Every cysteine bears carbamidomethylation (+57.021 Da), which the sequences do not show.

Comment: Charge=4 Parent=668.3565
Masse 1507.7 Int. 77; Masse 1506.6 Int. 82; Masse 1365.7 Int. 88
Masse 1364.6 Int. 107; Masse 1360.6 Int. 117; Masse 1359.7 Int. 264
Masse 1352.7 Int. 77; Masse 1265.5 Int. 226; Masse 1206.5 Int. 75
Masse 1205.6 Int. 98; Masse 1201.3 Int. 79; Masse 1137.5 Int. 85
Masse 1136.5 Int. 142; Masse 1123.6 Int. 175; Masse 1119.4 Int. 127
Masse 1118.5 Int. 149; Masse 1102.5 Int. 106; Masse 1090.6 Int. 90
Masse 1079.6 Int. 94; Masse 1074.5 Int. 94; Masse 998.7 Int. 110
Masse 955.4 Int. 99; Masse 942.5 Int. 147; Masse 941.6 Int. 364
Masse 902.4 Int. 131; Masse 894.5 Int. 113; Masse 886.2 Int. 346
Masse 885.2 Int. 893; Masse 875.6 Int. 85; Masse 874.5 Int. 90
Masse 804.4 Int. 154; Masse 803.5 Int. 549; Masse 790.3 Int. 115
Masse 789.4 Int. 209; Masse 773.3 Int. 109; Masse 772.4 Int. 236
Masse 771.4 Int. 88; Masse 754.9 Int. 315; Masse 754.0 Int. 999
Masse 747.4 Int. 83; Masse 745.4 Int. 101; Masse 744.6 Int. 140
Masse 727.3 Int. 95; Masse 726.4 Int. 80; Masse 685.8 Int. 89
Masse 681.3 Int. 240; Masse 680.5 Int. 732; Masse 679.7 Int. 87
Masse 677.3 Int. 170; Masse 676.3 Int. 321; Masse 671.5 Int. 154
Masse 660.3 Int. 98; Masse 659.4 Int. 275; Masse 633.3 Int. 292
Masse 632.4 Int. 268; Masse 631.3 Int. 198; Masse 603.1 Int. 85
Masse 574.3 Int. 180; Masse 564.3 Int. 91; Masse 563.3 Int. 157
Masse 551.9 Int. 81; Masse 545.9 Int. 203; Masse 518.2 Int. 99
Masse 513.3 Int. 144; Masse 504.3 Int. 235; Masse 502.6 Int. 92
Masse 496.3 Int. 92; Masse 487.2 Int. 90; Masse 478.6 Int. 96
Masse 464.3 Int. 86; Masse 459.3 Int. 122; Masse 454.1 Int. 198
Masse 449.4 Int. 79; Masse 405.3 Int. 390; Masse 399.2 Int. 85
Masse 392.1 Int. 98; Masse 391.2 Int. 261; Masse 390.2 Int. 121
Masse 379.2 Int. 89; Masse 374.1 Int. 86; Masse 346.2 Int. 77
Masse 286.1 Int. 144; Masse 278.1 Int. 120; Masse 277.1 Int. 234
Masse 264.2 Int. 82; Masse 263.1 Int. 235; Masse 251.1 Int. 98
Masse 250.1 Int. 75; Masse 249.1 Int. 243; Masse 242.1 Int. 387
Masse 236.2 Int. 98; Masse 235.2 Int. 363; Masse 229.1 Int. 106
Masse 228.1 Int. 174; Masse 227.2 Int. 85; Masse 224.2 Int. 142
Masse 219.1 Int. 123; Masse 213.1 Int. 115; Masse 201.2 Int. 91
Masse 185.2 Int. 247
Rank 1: LGDLNYLIYVFPDR[Label:13C(6)15N(4)]PK[Label:13C(6)15N(2)]DEVYSK[Label:13C(6)15N(2)] - very high
Formula: C106[13C]18H186N20[15N]8O36
Theoretical neutral mass: 2669.3951 Da
Explained intensity: 41%
Backbone bonds with an ion: 14 of 21
From protein: Signal transducer and activator of transcription 5B (STAT5B, P51692)
Position in protein: 660-681
Measured neutral mass: 2669.397 Da
Order not shown by the fragments: L1-D3, P12-P15, K16-D17, S21-K22
Peak annotations: 242.1 -> y2; 405.3 -> y3; 504.3 -> y4; 633.3 -> y5; 1359.7 -> y11; 680.5 -> y11++; 754.0 -> y12++; 803.5 -> y13++; 885.2 -> y14++; 941.6 -> y15++; 1079.6 -> y17++; 286.1 -> b3; 399.2 -> b4; 513.3 -> b5; 676.3 -> b6; 789.4 -> b7; 894.5 -> b15++; 487.2 -> y4-NH3; 772.4 -> b7-NH3; 1136.5 -> y18++ or a10; 677.3 -> b6 13C; 773.3 -> b7-NH3 13C; 790.3 -> b7 13C; 1360.6 -> y11 13C

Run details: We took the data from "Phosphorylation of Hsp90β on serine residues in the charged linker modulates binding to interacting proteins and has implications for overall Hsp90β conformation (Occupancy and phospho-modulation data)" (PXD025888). The analysed material came from Homo sapiens. Mass spectrometer used: Orbitrap Fusion. Fragments were measured at unit resolution, so match them within 0.5 m/z.